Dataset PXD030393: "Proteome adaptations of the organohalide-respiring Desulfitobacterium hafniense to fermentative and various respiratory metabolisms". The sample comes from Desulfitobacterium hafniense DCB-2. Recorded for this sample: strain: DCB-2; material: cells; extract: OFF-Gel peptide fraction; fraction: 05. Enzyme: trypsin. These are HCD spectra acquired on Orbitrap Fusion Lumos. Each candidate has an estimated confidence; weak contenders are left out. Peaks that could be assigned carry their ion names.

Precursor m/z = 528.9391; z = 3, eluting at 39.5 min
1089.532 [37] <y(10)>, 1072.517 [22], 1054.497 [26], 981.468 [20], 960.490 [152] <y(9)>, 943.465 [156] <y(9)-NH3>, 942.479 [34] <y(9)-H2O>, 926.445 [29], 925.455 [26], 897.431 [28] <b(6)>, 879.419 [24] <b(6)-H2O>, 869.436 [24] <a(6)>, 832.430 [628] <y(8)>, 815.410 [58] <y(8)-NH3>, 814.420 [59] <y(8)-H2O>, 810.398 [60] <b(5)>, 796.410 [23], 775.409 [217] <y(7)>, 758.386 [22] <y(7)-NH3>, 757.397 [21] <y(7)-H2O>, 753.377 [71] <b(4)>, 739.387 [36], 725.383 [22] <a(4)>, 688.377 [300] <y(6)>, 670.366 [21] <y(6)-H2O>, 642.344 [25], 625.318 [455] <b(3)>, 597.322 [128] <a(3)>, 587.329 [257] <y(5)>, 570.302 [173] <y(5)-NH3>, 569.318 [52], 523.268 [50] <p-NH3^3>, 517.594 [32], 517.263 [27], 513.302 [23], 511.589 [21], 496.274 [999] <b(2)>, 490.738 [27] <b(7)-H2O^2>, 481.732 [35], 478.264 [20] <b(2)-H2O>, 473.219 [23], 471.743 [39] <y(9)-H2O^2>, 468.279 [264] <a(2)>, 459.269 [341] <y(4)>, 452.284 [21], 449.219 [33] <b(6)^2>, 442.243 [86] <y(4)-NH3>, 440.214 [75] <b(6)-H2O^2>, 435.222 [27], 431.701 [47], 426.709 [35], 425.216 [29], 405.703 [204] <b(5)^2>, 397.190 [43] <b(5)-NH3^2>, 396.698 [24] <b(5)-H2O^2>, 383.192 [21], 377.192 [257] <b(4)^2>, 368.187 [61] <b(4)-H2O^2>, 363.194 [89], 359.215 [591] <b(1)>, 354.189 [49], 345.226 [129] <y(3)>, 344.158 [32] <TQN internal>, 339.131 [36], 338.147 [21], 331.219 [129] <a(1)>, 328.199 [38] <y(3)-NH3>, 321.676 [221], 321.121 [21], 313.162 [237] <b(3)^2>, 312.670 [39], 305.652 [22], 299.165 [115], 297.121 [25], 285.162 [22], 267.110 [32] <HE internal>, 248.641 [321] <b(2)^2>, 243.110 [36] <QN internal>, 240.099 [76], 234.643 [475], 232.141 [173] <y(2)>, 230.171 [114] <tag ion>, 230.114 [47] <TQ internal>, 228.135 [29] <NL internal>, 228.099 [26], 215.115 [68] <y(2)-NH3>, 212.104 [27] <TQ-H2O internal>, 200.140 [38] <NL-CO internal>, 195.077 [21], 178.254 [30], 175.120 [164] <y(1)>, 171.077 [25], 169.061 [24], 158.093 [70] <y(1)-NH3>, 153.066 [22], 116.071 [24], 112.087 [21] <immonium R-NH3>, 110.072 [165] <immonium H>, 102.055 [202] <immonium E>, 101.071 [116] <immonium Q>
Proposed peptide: [TMT6plex]-EHEQGSTQNLGR
Est. probability: 0.99
Chemical formula: C61[13C]4H106N21[15N]O24; Calculated mass: 1583.7855 Da; Mass error: +6.3 ppm; Share of listed intensity explained: 81%; Taxon: Desulfitobacterium hafniense; Precursor neutral mass: 1583.795 Da; Residues whose order the peaks leave open: none